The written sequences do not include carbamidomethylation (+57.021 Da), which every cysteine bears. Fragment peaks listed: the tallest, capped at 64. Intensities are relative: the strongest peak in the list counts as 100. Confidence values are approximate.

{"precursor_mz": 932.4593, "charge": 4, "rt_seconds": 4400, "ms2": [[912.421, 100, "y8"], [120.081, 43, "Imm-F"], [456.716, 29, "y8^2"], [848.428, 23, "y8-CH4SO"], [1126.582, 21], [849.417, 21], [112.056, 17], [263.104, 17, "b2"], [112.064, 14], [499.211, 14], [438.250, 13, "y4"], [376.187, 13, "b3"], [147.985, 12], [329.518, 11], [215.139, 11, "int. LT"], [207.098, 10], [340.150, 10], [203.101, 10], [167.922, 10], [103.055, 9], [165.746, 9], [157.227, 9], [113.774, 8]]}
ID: FDLTPPALFSGDNMQISNNNIEALIVPM[Oxidation]ETPHGK (weak)
Precursor neutral mass: 3725.808 Da

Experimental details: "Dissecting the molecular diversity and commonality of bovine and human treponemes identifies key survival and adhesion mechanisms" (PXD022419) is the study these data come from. Experimental condition: organism: Treponema pedis; material: cell pellet. Proteins were subjected to digestion with trypsin. The mass spectrometer was Q Exactive.